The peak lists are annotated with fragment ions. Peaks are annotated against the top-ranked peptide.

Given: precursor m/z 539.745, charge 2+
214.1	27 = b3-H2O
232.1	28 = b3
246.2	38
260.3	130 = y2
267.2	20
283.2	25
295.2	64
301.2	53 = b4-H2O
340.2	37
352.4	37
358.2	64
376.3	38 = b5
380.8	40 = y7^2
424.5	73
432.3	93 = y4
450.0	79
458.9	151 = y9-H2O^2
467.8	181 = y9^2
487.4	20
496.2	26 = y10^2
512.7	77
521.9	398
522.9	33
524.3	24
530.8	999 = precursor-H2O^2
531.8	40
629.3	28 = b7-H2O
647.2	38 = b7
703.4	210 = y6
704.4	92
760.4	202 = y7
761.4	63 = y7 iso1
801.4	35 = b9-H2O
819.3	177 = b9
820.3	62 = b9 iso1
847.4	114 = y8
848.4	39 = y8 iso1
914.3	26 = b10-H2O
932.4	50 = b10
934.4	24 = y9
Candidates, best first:
  SGSSGPC[+71.0371]GDIK: 75%
  another sequence or form: 25%

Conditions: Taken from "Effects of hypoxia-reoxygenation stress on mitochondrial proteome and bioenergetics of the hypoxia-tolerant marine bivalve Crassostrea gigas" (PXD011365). Species sampled: Magallana gigas. Sample details: material: gill mitochondria; extract: phosphoprotein-enriched mitochondrial proteins. The digest was prepared with trypsin. MS2 fragmentation method: CID. The fragment scans are low resolution (about ±0.5 m/z).